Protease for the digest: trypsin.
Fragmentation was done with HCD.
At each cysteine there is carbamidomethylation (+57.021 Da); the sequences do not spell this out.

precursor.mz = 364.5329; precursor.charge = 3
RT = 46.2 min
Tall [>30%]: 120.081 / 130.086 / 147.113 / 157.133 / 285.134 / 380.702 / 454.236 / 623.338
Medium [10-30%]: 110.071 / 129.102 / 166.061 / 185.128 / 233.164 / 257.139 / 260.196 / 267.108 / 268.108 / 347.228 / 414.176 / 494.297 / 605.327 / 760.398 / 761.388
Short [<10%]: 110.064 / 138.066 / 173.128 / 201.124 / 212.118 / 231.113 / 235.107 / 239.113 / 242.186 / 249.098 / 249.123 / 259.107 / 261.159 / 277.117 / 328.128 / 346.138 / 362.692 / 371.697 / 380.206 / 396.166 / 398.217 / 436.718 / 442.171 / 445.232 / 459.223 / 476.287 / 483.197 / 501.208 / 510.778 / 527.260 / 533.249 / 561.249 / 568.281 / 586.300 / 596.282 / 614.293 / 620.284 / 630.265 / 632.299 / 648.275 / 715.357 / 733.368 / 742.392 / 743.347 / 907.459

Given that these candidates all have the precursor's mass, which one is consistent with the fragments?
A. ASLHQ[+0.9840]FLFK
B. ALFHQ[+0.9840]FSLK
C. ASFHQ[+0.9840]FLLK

Answer: B, ALFHQ[+0.9840]FSLK.

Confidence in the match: 0.99
Peak labels: immonium H 110.07, immonium F 120.08, y1-H2O 129.10, y1-NH3 130.09, y1 147.11, a2 157.13, internal-SL-CO 173.13, b2 185.13, internal-SL 201.12, internal-LF-CO 233.16, internal-FS 235.11, internal-HQ[+0.9840]-CO 239.11, y2-H2O 242.19, internal-Q[+0.9840]F-CO 249.12, internal-FH-CO 257.14, y2 260.20, internal-LF 261.16, internal-HQ[+0.9840] 267.11, internal-Q[+0.9840]F 277.12, internal-FH 285.13, y3 347.23, y6-H2O++ 371.70, y6++ 380.70, internal-LFH 398.22, internal-FHQ[+0.9840] 414.18, y7-H2O++ 445.23, y7++ 454.24, y4-H2O 476.29, y4 494.30, internal-HQ[+0.9840]FS 501.21, y8++ 510.78, internal-LFHQ[+0.9840] 527.26, y5-H2O 605.33, y5 623.34, y6-H2O 742.39, y6 760.40, y7 907.46